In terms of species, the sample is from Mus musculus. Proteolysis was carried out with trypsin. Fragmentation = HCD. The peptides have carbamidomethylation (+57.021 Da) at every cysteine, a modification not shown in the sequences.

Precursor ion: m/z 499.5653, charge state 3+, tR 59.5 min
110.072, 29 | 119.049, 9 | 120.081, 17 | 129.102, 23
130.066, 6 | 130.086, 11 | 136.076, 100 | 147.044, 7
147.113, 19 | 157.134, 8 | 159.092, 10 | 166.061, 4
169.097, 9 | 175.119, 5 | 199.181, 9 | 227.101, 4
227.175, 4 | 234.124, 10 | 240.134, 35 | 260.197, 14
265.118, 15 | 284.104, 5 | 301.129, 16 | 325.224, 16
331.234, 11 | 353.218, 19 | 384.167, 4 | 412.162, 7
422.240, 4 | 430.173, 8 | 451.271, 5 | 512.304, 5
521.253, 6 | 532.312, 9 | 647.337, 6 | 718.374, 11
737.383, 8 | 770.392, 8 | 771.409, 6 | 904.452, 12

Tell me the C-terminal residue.
The residue is lysine (K).

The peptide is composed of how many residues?
The peptide is 12 residues long.

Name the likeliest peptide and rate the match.
  YEYHWADGTNIK (confidence 0.99)

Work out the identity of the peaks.
110.072 → imm. H
129.102 → y1-H2O
130.086 → y1-NH3
136.076 → imm. Y
147.113 → y1
159.092 → imm. W
260.197 → y2
265.118 → a2
301.129 → int(YH)
412.162 → int(EYH-H2O)
430.173 → int(EYH)
521.253 → y9²⁺
532.312 → y5
647.337 → y6
718.374 → y7
904.452 → y8

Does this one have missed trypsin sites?
Count: 0.

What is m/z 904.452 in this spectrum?
Peak m/z 904.452 -> y8: the last 8 residues (WADGTNIK), charge 1+.